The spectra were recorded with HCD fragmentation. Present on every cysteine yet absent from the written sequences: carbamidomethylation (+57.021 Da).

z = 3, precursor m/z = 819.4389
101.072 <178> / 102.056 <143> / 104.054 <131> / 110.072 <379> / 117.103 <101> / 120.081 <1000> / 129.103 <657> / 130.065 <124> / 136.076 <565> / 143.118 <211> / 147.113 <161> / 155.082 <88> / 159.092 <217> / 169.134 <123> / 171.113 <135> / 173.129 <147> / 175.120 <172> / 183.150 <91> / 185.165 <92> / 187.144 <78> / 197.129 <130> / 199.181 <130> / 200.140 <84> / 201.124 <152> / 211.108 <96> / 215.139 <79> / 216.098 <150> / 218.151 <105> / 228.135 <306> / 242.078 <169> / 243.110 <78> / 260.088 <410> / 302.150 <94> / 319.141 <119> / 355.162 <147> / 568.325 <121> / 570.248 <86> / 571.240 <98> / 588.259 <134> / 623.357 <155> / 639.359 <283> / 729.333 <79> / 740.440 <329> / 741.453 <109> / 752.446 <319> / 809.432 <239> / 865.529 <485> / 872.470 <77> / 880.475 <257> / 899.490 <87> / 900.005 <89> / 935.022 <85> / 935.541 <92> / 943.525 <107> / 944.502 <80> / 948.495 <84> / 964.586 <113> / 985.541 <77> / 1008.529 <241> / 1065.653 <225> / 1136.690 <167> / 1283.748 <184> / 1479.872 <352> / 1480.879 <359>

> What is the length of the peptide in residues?
It has 24 residues.

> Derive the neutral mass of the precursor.
Evaluating 3 × (m/z − 1.00728) gives 2455.295 Da.

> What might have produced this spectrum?
DGSLNTANGFPVFATVILANHVAK, probability 99%

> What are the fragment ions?
110.072 is imm(H), 120.081 is imm(F), 129.103 is y1-H2O, 143.118 is int. VA-CO, 147.113 is y1, 169.134 is int. PV-CO, 171.113 is int. VA, 197.129 is int. PV, 200.140 is y2-H2O, 201.124 is y2-NH3, 216.098 is int. NT, 218.151 is y2, 228.135 is int. LN, 242.078 is b3-H2O, 243.110 is int. ANG, 260.088 is b3, 302.150 is int. GFP, 319.141 is int. NGF, 355.162 is b4-H2O, 568.325 is y5, 570.248 is b6-H2O, 571.240 is b6-NH3, 588.259 is b6, 639.359 is y6, 740.440 is y14++, 752.446 is y7, 865.529 is y8, 899.490 is y17++, 935.022 is y18++, 964.586 is y9, 985.541 is y19++, 1065.653 is y10, 1136.690 is y11, 1283.748 is y12, 1479.872 is y14, 1480.879 is y14 13C

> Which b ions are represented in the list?
b3 and b6.

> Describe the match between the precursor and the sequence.
With a calculated m/z of 819.4359, the error comes to +3.6 ppm.